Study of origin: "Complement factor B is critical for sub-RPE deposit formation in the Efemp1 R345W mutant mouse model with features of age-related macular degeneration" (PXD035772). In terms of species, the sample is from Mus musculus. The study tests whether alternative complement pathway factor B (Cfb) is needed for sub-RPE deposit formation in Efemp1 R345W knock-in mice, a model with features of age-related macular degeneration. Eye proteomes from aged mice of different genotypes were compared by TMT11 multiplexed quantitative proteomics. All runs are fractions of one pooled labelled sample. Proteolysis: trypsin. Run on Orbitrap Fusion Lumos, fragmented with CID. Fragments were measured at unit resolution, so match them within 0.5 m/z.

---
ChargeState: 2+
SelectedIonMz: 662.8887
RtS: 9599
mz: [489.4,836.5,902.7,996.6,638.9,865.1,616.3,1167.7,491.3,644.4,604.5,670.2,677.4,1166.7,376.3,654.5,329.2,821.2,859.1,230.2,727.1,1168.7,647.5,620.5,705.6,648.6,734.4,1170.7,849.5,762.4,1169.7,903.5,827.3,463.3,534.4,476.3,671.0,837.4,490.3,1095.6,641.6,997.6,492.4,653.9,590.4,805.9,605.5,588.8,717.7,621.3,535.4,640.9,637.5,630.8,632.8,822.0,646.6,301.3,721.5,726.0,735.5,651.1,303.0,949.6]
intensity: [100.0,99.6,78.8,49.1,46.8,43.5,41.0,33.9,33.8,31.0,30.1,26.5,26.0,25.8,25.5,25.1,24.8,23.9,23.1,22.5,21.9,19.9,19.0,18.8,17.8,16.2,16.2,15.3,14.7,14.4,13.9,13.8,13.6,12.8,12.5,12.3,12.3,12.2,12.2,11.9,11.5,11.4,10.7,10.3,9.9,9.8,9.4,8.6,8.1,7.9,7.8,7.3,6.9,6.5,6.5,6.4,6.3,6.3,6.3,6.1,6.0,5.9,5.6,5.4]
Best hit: (tmt)-VFNMDLK(tmt)
Reliability: 99%
Mods: a TMT 6/10/11-plex tag on the N-terminus and a TMT 6/10/11-plex tag on K7
Elemental formula: C55[13C]8H103N11[15N]2O15S
Monoisotopic mass: 1323.7626 Da
Error: +0.2 ppm
Bonds covered: 6 of 6
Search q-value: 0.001
Measured neutral mass: 1323.763 Da
Stretches of unproven order: none
Ion assignments: 376.3 -> y1 | 489.4 -> y2 | 604.5 -> y3 | 849.5 -> y5 | 996.6 -> y6 | 329.2 -> b1 | 476.3 -> b2 | 590.4 -> b3 | 721.5 -> b4 | 836.5 -> b5 | 949.6 -> b6 | 301.3 -> a1 | 653.9 -> prec-H2O(2+) | 490.3 -> y2 13C | 605.5 -> y3 13C | 837.4 -> b5 13C | 997.6 -> y6 13C